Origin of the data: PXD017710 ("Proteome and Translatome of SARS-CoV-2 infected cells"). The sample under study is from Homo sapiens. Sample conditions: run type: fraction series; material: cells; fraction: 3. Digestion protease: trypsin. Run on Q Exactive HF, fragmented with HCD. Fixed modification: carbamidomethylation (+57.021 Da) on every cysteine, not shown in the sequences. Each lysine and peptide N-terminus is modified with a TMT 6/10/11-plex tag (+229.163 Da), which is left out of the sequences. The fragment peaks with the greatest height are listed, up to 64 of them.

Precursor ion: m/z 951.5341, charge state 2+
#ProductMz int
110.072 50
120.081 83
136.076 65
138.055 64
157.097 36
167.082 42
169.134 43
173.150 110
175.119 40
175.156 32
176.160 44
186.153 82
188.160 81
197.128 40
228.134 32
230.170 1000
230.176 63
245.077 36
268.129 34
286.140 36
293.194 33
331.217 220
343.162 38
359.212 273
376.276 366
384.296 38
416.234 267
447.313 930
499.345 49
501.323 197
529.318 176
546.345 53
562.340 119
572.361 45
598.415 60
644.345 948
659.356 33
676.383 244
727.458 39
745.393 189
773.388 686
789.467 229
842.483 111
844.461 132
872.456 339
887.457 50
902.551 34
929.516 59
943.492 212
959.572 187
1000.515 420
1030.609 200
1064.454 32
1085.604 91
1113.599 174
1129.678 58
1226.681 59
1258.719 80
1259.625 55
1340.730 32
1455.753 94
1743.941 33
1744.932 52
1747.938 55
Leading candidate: EGLDEVAGIINDAK - 0.99
Calculated mass: 1901.0512 Da
Mass error: +1.3 ppm
Bonds covered: 13 of 13
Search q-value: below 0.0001
Organism: Homo sapiens
Stretches of unproven order: none
Matched peaks: 228.134 int. IN, 230.170 intact tag, 245.077 int. DE, 286.140 int. GLD, 331.217 a1, 343.162 int. IND, 359.212 b1, 376.276 y1, 416.234 b2, 447.313 y2, 501.323 a3, 529.318 b3, 562.340 y3, 644.345 b4, 659.356 y4-NH3, 676.383 y4, 745.393 a5, 773.388 b5, 789.467 y5, 844.461 a6, 872.456 b6, 902.551 y6, 943.492 b7, 959.572 y7, 1000.515 b8, 1030.609 y8, 1085.604 a9, 1113.599 b9, 1129.678 y9, 1226.681 b10, 1258.719 y10, 1340.730 b11, 1455.753 b12